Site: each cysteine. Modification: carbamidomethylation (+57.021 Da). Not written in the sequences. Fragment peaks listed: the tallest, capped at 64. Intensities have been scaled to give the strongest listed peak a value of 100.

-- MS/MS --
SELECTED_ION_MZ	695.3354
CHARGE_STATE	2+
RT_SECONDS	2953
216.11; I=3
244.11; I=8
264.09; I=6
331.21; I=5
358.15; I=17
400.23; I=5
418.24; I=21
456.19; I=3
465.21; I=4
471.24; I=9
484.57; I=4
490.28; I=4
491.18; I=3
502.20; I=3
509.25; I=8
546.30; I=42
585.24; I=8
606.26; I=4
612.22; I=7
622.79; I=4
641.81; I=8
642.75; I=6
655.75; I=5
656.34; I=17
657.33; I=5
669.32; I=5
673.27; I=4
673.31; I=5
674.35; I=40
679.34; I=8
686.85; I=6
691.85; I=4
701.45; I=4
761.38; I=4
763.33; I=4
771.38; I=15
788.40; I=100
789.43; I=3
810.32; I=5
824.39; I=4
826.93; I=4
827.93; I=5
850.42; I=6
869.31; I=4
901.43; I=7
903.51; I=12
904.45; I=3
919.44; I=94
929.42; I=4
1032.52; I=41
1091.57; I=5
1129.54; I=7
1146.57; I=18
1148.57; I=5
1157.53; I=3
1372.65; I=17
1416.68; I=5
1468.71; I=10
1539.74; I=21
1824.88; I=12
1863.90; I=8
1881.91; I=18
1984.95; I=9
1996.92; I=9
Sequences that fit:
  GWNLMNQGASGVR, 99%
Calculated monoisotopic mass: 1388.6619 Da; Precursor mass error: -4.1 ppm; Intensity explained: 62%; Bonds covered: 8 of 12; Source protein: Vitamin K-dependent protein S (pros1, A0A8C9YEC7); Neutral mass: 1388.656 Da
Ion assignments: a2 (216.11), b2 (244.11), y3 (331.21), b3 (358.15), y4-H2O (400.23), y4 (418.24), b4 (471.24), y6 (546.30), b5-NH3 (585.24), y7-H2O (656.34), y7-NH3 (657.33), y7 (674.35), y8-NH3 (771.38), y8 (788.40), y9-H2O (901.43), y9 (919.44), y10 (1032.52), y11-NH3 (1129.54), y11 (1146.57)

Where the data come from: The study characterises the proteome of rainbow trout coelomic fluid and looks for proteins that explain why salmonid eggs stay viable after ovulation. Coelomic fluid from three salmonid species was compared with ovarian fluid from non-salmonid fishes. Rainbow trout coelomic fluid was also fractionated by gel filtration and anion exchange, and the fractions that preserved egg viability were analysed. Proteolysis was carried out with trypsin. The spectra were recorded on timsTOF Pro.